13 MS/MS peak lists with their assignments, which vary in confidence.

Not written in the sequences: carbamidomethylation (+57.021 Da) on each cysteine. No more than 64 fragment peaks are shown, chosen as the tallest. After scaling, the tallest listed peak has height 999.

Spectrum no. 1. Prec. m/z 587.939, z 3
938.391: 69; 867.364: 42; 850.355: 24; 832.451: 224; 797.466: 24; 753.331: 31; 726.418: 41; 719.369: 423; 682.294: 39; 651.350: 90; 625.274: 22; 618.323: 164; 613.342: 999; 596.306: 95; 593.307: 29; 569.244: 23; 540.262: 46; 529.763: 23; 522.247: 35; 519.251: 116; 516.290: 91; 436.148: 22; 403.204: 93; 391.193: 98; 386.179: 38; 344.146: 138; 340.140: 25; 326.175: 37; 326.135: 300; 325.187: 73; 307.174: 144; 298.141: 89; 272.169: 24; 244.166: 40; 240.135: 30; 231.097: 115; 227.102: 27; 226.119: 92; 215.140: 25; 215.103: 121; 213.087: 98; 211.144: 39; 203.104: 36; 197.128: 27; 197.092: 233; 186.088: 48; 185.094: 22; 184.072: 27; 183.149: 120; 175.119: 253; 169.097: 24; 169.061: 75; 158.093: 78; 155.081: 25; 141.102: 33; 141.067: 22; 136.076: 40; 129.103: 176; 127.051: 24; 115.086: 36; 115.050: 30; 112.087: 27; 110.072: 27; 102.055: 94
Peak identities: 175.119 y1+ +R, 403.204 y3+ +NN, 516.290 y4+ +L, 613.342 y5+ +P, 307.174 y5++, 726.418 y6+ +L, 797.466 y7+ +A, 115.050 b2+ +GG, 158.093 y1-NH3+, 386.179 y3-NH3+, 625.274 b10-H3PO4+, 682.294 b11-H3PO4+, 753.331 b12-H3PO4+, 867.364 b13-H3PO4+, 186.088 int(GGA), 325.187 int(PLN), 112.087 immonium R-NH3
What it could be:
1) GGGGGGGS[Phospho]VGGANALPLNNR | 99%
Modifications: phosphorylation on S8
Formula: C67H113N26O28P
Theoretical neutral mass: 1760.7955 Da
Protein match: ATP-dependent RNA helicase dbp2 (drh-1, Q7SBC6)
Order taken from the database: G3-N13

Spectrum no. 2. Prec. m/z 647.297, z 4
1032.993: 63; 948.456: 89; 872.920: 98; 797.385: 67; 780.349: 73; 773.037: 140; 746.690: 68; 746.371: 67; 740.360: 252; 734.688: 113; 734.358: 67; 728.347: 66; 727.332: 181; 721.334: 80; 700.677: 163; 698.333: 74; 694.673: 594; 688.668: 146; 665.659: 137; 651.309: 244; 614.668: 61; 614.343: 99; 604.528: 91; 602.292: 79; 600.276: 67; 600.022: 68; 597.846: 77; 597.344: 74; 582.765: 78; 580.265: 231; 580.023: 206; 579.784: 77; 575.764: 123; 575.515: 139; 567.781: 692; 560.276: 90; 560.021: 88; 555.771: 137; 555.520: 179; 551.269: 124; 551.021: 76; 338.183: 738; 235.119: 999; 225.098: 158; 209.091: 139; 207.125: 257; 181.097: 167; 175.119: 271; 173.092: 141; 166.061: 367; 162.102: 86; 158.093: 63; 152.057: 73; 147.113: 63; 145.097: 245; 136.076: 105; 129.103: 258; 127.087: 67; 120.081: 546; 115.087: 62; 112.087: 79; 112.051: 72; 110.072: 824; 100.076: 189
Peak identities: 175.119 y1+ +R, 338.183 y2+ +Y, 651.309 y5+ +PSE, 780.349 y6+ +E, 567.781 y9++ +PTR, 727.332 y18+++, 173.092 b2+ +AT, 158.093 y1-NH3+, 602.292 y10-H3PO4++, 145.097 a2+, 110.072 immonium H, 112.087 immonium R-NH3, 120.081 immonium F, 136.076 immonium Y
What it could be:
1) ATPHSSSSFNLRS[Phospho]PTREPSEYR | 80%

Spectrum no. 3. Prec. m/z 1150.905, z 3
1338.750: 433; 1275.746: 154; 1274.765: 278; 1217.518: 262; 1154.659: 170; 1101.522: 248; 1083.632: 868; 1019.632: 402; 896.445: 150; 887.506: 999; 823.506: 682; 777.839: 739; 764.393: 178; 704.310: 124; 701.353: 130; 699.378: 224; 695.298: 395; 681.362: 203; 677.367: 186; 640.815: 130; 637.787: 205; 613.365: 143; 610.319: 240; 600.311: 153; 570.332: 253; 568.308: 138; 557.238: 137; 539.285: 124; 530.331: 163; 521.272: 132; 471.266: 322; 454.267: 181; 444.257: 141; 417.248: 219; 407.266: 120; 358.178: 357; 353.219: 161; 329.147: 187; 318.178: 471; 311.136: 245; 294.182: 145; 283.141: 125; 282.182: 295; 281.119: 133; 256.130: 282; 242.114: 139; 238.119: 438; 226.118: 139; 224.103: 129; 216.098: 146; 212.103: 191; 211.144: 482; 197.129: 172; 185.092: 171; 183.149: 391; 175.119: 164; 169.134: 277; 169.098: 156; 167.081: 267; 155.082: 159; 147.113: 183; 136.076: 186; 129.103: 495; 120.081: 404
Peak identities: 147.113 y1+ +K, 318.178 y3+ +GN, 417.248 y4+ +V, 530.331 y5+ +L, 677.367 y6+ +M[Oxidation], 887.506 y8+ +PI, 444.257 y8++, 1083.632 y10+ +PV, 1154.659 y11+ +A, 1338.750 y13+ +PS, 1217.518 b11+, 129.103 y1-H2O+, 613.365 y6-CH4SO+, 823.506 y8-CH4SO+, 1019.632 y10-CH4SO+, 211.144 b2-NH3+, 701.353 b7-H3PO4+, 224.103 int(PGS-H2O), 238.119 int(PSA-H2O), 242.114 int(PGS), 256.130 int(PSA), 282.182 int(PLA), 294.182 int(PVP), 329.147 int(PGSS), 353.219 int(PLAA), 358.178 int(PIM[Oxidation]), 407.266 int(PVPI), 454.267 int(PLAAT), 471.266 int(PIM[Oxidation]L), 539.285 int(PGSSPL), 568.308 int(PLAATN), 570.332 int(PIM[Oxidation]LV), 136.076 immonium Y
What it could be:
1) VKESTSS[Phospho]PSAYPGSSPLAATNPSAPVPIM[Oxidation]LVGNK | 45%
2) VKESTS[Phospho]SPSAYPGSSPLAATNPSAPVPIM[Oxidation]LVGNK | 10%
3) VKES[Phospho]TSSPSAYPGSSPLAATNPSAPVPIM[Oxidation]LVGNK | 10%
4) VKESTSSPS[Phospho]AYPGSSPLAATNPSAPVPIM[Oxidation]LVGNK | 5%
Too few site-determining ions to place the modification firmly.

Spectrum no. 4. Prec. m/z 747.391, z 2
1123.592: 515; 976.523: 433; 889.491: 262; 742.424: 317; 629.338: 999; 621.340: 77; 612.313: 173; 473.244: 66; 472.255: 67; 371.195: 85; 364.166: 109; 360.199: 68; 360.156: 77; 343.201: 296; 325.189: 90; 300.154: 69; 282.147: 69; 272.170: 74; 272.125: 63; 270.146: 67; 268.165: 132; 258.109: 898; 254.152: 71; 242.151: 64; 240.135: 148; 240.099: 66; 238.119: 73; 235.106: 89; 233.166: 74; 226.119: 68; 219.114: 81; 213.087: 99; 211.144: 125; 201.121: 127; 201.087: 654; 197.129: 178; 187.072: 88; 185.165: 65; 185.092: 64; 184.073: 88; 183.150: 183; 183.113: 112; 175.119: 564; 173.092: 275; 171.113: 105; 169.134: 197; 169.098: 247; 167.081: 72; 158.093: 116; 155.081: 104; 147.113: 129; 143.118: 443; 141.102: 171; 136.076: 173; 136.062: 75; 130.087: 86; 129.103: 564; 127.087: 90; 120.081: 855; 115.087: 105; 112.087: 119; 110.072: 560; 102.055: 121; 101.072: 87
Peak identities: 175.119 y1+ +R, 360.199 y3+ +NA, 629.338 y6+ +PAT, 742.424 y7+ +L, 889.491 y8+ +F, 976.523 y9+ +S, 1123.592 y10+ +F, 201.087 b2+ +AE, 258.109 b3+ +G, 371.195 b4+ +I, 158.093 y1-NH3+, 612.313 y6-NH3+, 240.099 b3-H2O+, 173.092 a2+, 343.201 a4+, 141.102 int(PA-CO), 143.118 int(GI-CO), 169.098 int(PA), 171.113 int(GI), 183.150 int(LP-CO), 187.072 int(EG), 211.144 int(LP), 235.106 int(FS), 270.146 int(PAT), 282.147 int(EGI-H2O), 300.154 int(EGI), 102.055 immonium E, 112.087 immonium R-NH3, 120.081 immonium F
What it could be:
1) AEGIFSFLPATNAR | 99%
Modifications: none
Formula: C68H104N18O20
Theoretical neutral mass: 1492.7674 Da
Protein match: Mitochondrial outer membrane protein porin (B7H23.070, P07144)
Order taken from the database: A1-E2, P9-T11, N12-A13

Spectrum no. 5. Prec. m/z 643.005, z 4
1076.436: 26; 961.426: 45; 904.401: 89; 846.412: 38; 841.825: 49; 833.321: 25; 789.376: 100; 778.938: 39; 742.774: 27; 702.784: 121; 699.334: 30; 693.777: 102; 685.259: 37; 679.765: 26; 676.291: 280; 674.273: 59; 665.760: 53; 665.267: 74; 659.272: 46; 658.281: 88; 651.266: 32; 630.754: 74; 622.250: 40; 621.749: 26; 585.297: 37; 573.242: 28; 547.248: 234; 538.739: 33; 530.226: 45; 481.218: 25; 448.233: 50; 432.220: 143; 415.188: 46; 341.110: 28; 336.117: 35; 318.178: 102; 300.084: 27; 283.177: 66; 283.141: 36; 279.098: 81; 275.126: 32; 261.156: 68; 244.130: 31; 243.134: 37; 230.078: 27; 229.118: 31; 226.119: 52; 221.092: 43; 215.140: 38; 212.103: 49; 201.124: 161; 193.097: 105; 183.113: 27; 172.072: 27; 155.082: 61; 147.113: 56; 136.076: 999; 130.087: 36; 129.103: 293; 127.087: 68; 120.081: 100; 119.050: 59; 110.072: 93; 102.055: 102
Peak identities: 147.113 y1+ +K, 261.156 y2+ +N, 318.178 y3+ +G, 432.220 y4+ +N, 547.248 y5+ +D, 676.291 y6+ +E, 789.376 y7+ +L, 904.401 y8+ +D, 155.082 b2+ +GP, 212.103 b3+ +G, 448.233 b5+ +VH, 699.334 b7+ +HN, 961.426 b9+ +FD, 481.218 b9++, 129.103 y1-H2O+, 130.087 y1-NH3+, 244.130 y2-NH3+, 530.226 y5-NH3+, 658.281 y6-H2O+, 573.242 b11-H3PO4++, 630.754 b12-H3PO4++, 674.273 b13-H3PO4++, 702.784 b14-H3PO4++, 742.774 b14-H2O++, 841.825 b16-H3PO4++, 127.087 a2+, 172.072 int(NG), 193.097 int(GY-CO), 201.124 int(DL-CO), 215.140 int(LE-CO), 221.092 int(GY), 229.118 int(DL), 230.078 int(DN), 243.134 int(LE), 275.126 int(HH), 279.098 int(YD), 336.117 int(GYD), 102.055 immonium E, 110.072 immonium H, 120.081 immonium F, 136.076 immonium Y
What it could be:
1) GPGVHHNFDDS[Phospho]DSGYDLEDNGNK | 95%
Modifications: phosphorylation on S11
Formula: C103H146N31O45P
Theoretical neutral mass: 2567.9827 Da
Protein match: Protein phosphatase 2C homolog 2 (NCU04600, V5INS2)
Order taken from the database: G1-P2, V4-H5, H6-N7, F8-D9, D10-Y15

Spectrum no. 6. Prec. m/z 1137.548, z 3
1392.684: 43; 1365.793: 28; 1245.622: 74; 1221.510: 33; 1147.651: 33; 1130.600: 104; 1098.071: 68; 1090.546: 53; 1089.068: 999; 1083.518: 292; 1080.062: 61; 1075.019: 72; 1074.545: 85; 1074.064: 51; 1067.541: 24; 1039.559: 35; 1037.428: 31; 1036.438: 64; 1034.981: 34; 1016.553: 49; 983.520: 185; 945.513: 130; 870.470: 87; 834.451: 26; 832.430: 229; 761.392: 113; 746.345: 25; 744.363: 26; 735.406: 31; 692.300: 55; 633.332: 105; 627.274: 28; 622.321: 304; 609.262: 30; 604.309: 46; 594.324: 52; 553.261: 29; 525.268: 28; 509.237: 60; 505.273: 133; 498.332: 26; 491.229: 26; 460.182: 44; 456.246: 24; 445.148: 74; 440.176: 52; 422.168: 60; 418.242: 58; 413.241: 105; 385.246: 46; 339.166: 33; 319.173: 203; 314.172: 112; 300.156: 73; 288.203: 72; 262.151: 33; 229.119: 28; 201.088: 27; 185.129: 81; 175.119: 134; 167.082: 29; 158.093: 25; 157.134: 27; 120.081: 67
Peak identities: 175.119 y1+ +R, 262.151 y2+ +S, 319.173 y3+ +G, 418.242 y4+ +V, 505.273 y5+ +S, 633.332 y6+ +Q, 761.392 y7+ +Q, 832.430 y8+ +A, 945.513 y9+ +L, 1016.553 y10+ +A, 1130.600 y11+ +N, 1392.684 y13+ +FD, 1034.981 y21++, 1083.518 y22++ +P, 185.129 b2+ +LA, 314.172 b3+ +E, 413.241 b4+ +V, 1245.622 b12+, 158.093 y1-NH3+, 744.363 y7-NH3+, 157.134 a2+, 385.246 a4+, 201.088 int(AE), 229.119 int(EV), 300.156 int(AEV), 339.166 int(PPGS), 456.246 int(PTSGI), 120.081 immonium F
What it could be:
1) LAEVLPS[Phospho]PTSGIPPGSSGGSFFDNALAQQSVGSR | 80%
2) LAEVLPSPTS[Phospho]GIPPGSSGGSFFDNALAQQSVGSR | 10%
3) LAEVLPSPT[Phospho]SGIPPGSSGGSFFDNALAQQSVGSR | 5%
Too few site-determining ions to place the modification firmly.
Protein match: PSP1 domain-containing protein (NCU01777, Q1K5Q2)

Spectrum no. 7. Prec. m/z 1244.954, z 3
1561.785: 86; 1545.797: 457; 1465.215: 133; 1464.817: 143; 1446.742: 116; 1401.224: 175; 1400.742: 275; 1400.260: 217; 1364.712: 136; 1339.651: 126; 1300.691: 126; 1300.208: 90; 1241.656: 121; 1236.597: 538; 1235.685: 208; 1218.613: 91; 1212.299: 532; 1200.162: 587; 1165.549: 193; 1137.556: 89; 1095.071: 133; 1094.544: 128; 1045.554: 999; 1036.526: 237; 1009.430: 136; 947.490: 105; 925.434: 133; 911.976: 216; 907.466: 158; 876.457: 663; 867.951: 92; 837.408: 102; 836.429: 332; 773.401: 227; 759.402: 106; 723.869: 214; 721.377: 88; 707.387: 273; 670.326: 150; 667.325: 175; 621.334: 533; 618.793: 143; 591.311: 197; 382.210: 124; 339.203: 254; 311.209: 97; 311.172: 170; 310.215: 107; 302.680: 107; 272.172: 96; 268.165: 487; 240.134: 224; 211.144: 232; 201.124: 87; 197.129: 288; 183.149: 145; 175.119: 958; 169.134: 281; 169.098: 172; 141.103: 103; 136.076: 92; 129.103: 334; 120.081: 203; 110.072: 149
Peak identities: 175.119 y1+ +R, 591.311 y5+, 1339.651 y12+, 670.326 y12++, 925.434 y18++, 1094.544 y22++, 707.387 b7+, 836.429 b8+ +E, 907.466 b9+ +A, 1036.526 b10+ +E, 1165.549 b11+ +E, 1236.597 b12+ +A, 618.793 b12++, 667.325 b13++ +P, 1446.742 b14+ +L, 723.869 b14++, 1545.797 b15+ +V, 773.401 b15++, 759.402 y7-H3PO4+, 1241.656 y12-H3PO4+, 621.334 y12-H3PO4++, 721.377 y14-H3PO4++, 876.457 y18-H3PO4++, 911.976 y19-H3PO4++, 947.490 y20-H3PO4++, 1045.554 y22-H3PO4++, 1200.162 y25-H3PO4++, 1235.685 y26-H3PO4++, 1300.208 y27-H3PO4++, 1364.712 y28-H3PO4++, 1400.260 y29-H3PO4++, 1561.785 y32-H3PO4++, 211.144 b2-NH3+, 268.165 b3-NH3+, 382.210 b4-H2O+, 1137.556 a11+, 1212.299 p-H3PO4+++, 141.103 int(AP-CO), 169.098 int(AP), 169.134 int(VP-CO), 197.129 int(VP), 240.134 int(AAP), 310.215 int(PLV), 311.172 int(AAPA), 339.203 int(PVAA), 110.072 immonium H
What it could be:
1) VKGDLGHEAEEAPLVPVAAPAAAAEPAASRVS[Phospho]STLDR | 80%
2) VKGDLGHEAEEAPLVPVAAPAAAAEPAAS[Phospho]RVSSTLDR | 15%
Too few site-determining ions to place the modification firmly.
Protein match: Coatomer subunit delta (NCU00493, Q7RWT5)

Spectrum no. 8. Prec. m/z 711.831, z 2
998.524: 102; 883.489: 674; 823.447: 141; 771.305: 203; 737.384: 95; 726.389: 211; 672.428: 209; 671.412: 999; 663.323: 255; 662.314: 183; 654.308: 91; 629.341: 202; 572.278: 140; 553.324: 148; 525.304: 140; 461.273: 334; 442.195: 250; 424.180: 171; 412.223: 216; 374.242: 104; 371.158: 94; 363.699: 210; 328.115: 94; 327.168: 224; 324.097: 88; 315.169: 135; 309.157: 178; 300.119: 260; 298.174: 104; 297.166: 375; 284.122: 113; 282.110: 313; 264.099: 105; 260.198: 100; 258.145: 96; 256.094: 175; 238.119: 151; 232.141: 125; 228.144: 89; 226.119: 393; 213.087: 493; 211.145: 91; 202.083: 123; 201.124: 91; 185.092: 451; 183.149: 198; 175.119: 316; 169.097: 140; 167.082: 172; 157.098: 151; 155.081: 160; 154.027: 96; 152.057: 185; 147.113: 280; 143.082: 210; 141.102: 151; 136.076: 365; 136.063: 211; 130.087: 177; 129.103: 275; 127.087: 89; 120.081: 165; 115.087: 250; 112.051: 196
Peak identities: 147.113 y1+ +K, 260.198 y2+ +I, 374.242 y3+ +N, 461.273 y4+ +S, 671.412 y6+ +PI, 883.489 y8+ +PD, 998.524 y9+ +D, 143.082 b2+ +AA, 324.097 b3+ +T[Phospho], 129.103 y1-H2O+, 130.087 y1-NH3+, 226.119 b3-H3PO4+, 327.168 b4-H3PO4+, 442.195 b5-H3PO4+, 115.087 a2+, 315.169 int(ISN), 328.115 int(DPD), 412.223 int(PISN), 525.304 int(PISNI)
What it could be:
1) AAT[Phospho]TDPDPISNIK | 98%
Modifications: phosphorylation on T3
Formula: C57H96N15O25P
Theoretical neutral mass: 1421.6439 Da
Protein match: Tat pathway signal sequence (NCU06980, Q7SAH0)
Order taken from the database: P6-D7, P8-I9

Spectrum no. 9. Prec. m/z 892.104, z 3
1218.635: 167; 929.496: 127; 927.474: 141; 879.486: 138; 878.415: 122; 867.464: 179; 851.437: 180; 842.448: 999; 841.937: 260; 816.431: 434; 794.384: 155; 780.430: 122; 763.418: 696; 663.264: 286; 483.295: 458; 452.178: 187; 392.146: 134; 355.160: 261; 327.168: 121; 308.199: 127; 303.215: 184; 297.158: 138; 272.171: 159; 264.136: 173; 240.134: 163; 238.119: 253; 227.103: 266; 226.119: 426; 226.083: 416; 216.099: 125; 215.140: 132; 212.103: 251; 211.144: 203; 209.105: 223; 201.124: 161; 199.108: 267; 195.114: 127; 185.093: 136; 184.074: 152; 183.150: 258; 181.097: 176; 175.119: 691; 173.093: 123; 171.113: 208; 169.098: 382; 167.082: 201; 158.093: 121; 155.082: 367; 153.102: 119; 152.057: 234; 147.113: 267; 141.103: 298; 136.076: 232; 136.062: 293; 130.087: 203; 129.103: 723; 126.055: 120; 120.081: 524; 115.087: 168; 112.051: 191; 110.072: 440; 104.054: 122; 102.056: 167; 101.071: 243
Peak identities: 175.119 y1+ +R, 303.215 y2+ +K, 816.431 y7+, 929.496 y8+ +L, 1218.635 y11+ +STT, 763.418 y14++ +PPI, 158.093 y1-NH3+, 226.083 b2-H3PO4+, 452.178 b4-H3PO4+, 101.071 immonium Q, 102.056 immonium E
What it could be:
1) [Acetyl]-S[Phospho]NPEQTLGVTPPISTTLPTDAEKR | 75%
2) [Acetyl]-SNPEQTLGVT[Phospho]PPISTTLPTDAEKR | 10%
3) [Acetyl]-SNPEQT[Phospho]LGVTPPISTTLPTDAEKR | 5%
Too few site-determining ions to place the modification firmly.
Protein match: Poly(A) polymerase (un-17, Q7S2Y6)

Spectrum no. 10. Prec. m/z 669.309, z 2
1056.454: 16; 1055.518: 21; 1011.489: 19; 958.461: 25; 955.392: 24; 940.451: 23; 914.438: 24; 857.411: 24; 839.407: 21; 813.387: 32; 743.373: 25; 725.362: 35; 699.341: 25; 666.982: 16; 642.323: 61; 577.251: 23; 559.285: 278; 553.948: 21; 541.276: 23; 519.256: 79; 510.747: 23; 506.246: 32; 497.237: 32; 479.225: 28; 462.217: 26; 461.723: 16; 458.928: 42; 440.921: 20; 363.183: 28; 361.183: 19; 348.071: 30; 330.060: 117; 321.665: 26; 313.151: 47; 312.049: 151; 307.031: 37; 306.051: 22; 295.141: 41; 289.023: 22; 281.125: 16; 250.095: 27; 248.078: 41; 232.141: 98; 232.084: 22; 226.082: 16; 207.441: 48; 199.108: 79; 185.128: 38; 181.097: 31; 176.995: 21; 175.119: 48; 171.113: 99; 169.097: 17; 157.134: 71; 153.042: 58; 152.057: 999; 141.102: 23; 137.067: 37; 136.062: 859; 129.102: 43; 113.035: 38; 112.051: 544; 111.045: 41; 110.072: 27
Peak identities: 175.119 y1+ +R, 232.141 y2+ +G, 361.183 y3+ +E, 559.285 y5+ +PT, 955.392 y8+ +NTT[Phospho], 1056.454 y9+ +T, 577.251 y10++ +P, 185.128 b2+ +IA, 541.276 y5-H2O+, 642.323 y6-H3PO4+, 321.665 y6-H3PO4++, 743.373 y7-H3PO4+, 857.411 y8-H3PO4+, 958.461 y9-H3PO4+, 1055.518 y10-H3PO4+, 157.134 a2+
What it could be:
1) IAPTNTT[Phospho]PTEGR | 98%
Modifications: phosphorylation on T7
Formula: C52H89N16O23P
Theoretical neutral mass: 1336.6024 Da
Protein match: Kelch domain-containing protein-containing protein (pod-4, Q7SG00)
Order taken from the database: I1-A2, N5-T7, P8-T9

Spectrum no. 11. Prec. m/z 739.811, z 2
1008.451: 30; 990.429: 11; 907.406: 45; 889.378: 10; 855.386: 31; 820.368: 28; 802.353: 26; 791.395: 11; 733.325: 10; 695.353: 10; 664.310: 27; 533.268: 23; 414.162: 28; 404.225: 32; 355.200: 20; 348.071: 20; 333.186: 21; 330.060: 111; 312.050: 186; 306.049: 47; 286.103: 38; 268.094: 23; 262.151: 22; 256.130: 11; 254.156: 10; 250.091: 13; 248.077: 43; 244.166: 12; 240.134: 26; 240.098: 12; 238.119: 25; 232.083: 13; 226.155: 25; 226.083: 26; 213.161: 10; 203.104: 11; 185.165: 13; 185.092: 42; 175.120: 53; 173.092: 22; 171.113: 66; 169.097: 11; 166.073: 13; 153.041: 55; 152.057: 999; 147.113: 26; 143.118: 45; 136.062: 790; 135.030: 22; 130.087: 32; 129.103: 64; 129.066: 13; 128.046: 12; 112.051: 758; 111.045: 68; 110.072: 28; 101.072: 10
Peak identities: 175.120 y1+ +R, 262.151 y2+ +S, 333.186 y3+ +A, 404.225 y4+ +A, 533.268 y5+ +E, 664.310 y6+ +M, 171.113 b2+ +VA, 733.325 y7-H3PO4+, 820.368 y8-H3PO4+, 1008.451 y10-H3PO4+, 355.200 b4-H2O+, 143.118 a2+, 244.166 a3+
What it could be:
1) VATTTSSS[Phospho]MEAASR | 40%
2) VATTTSS[Phospho]SMEAASR | 25%
3) VATTTS[Phospho]SSMEAASR | 15%
Too few site-determining ions to place the modification firmly.
Protein match: Uncharacterized protein (NCU05786, Q7S5Q7)

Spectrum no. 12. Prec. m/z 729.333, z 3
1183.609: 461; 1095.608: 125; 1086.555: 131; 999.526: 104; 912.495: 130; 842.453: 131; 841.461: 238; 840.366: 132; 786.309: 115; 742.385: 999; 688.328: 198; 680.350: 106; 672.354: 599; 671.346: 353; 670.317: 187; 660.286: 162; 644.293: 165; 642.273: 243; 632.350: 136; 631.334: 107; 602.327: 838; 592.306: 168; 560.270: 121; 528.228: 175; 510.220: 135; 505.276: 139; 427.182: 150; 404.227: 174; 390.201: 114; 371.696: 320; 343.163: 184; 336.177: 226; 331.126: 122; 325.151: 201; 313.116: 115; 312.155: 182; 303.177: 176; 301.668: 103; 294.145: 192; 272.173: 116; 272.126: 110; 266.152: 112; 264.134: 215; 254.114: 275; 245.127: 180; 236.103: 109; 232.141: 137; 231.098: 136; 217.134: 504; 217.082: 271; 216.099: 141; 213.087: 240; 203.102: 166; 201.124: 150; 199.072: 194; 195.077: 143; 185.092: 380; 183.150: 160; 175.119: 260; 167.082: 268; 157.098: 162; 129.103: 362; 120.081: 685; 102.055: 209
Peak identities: 175.119 y1+ +R, 232.141 y2+ +G, 303.177 y3+ +A, 404.227 y4+ +T, 505.276 y5+ +T, 602.327 y6+ +P, 301.668 y6++, 840.366 y8+ +AS[Phospho], 231.098 b2+ +ET, 660.286 b6+, 671.346 y7-H3PO4+, 336.177 y7-H3PO4++, 742.385 y8-H3PO4+, 371.696 y8-H3PO4++, 841.461 y9-H3PO4+, 912.495 y10-H3PO4+, 999.526 y11-H3PO4+, 1086.555 y12-H3PO4+, 1183.609 y13-H3PO4+, 592.306 y13-H3PO4++, 213.087 b2-H2O+, 312.155 b3-H2O+, 427.182 b4-H2O+, 528.228 b5-H2O+, 642.273 b6-H2O+, 102.055 a1+, 203.102 a2+, 157.098 int(PS-CO), 167.082 int(PS-H2O), 185.092 int(PS), 199.072 int(DT-H2O), 201.124 int(TV), 216.099 int(TN), 217.082 int(DT), 217.134 int(PF-CO), 245.127 int(PF), 254.114 int(PSS-H2O), 272.126 int(PSS), 313.116 int(DTN-H2O), 331.126 int(DTN), 343.163 int(PSSA), 120.081 immonium F, 672.354 y7-H3PO4+ 13C
What it could be:
1) ETVDTNPFPSSAVAS[Phospho]PTTAGR with an M+1 precursor | 90%
Modifications: phosphorylation on S15
Formula: C89H142N25O37P
Theoretical neutral mass: 2183.9736 Da
Order taken from the database: E1-T2, V3-N6, P7-V13, A14-S15

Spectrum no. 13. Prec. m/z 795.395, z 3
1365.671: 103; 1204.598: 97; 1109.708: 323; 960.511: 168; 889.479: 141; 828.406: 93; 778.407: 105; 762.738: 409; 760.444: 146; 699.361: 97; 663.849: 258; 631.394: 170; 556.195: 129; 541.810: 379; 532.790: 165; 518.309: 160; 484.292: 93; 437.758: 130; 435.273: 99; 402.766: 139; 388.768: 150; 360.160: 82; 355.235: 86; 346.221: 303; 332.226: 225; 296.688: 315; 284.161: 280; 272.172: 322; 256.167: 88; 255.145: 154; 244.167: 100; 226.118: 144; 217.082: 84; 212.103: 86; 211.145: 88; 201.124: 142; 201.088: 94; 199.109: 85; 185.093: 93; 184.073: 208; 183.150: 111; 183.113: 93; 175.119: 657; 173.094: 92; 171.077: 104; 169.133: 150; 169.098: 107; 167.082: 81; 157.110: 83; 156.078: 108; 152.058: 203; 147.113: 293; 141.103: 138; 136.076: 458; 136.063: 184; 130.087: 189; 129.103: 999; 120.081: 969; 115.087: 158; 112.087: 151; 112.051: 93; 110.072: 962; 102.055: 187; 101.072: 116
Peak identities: 175.119 y1+ +R, 272.172 y2+ +P, 518.309 y4+ +FV, 631.394 y5+ +I, 889.479 y7+ +EE, 960.511 y8+ +A, 157.110 y1-H2O+, 255.145 y2-NH3+, 296.688 b5-H3PO4++, 346.221 b6-H3PO4++, 402.766 b7-H3PO4++, 484.292 b8-H3PO4++, 541.810 b9-H3PO4++, 663.849 b11-H3PO4++, 699.361 b12-H3PO4++, 828.406 b14-H3PO4++, 762.738 p-H3PO4+++, 173.094 int(AE-CO), 201.088 int(AE), 102.055 immonium E, 112.087 immonium R-NH3, 120.081 immonium F, 136.076 immonium Y
What it could be:
1) LRRPS[Phospho]VLYDEDAEEIFVPR | 99%
Modifications: phosphorylation on S5
Formula: C103H163N28O35P
Theoretical neutral mass: 2383.1573 Da
Protein match: Uncharacterized protein (NCU16776, V5IM14)
Order taken from the database: L1-D11, F16-V17

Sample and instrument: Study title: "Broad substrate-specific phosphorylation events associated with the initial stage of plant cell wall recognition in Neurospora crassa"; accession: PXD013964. The origin of the sample is Neurospora crassa. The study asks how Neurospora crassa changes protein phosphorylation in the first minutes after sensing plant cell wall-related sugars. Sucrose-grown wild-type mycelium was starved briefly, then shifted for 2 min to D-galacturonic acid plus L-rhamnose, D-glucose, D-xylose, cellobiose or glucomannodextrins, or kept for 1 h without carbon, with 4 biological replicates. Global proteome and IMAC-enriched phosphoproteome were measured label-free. Digestion: trypsin. Source instrument: Q Exactive.